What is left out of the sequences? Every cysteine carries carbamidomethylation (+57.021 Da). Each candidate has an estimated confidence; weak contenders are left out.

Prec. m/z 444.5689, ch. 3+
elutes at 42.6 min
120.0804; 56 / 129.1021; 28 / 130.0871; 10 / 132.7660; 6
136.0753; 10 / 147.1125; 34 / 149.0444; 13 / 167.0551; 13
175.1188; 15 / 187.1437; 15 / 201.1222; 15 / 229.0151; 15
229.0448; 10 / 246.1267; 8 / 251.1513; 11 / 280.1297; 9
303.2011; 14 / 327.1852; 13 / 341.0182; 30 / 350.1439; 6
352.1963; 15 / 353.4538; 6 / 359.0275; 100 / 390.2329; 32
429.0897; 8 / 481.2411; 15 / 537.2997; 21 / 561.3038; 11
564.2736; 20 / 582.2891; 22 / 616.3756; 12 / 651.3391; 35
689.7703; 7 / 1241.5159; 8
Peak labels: {"147.1125": "y1 +K", "303.2011": "y3 +GV", "390.2329": "y4 +S", "537.2997": "y5 +F", "651.3391": "y6 +N", "352.1963": "b3 +TLH", "481.2411": "b4 +E", "582.2891": "b5 +T", "129.1021": "y1-H2O", "130.0871": "y1-NH3", "564.2736": "b5-H2O", "187.1437": "a2", "201.1222": "int TV", "251.1513": "int LH", "120.0804": "imm. F"}
Rank 1: TLHETVNFSGVK (confidence 0.99)
PTMs: none; Formula: C59H94N16O19; Precursor error: -2.4 ppm; Matched intensity: 53%; Bonds covered: 8 of 11; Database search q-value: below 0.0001; Protein: Zinc finger MYM-type protein 2 (ZMYM2, Q9UBW7); Taxon: Homo sapiens; Order taken from the database: T1-H3, G10-V11

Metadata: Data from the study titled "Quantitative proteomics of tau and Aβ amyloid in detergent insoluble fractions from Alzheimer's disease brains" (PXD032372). Source organism: Homo sapiens. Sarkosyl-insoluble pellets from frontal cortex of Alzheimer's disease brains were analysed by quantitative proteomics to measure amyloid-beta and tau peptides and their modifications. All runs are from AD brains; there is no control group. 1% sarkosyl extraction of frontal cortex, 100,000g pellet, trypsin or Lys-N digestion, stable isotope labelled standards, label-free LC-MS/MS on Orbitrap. Sample details: material: frontal cortex; clinical group: Alzheimer's disease. For digestion, trypsin was used. Instrument and fragmentation method: Orbitrap Eclipse, HCD.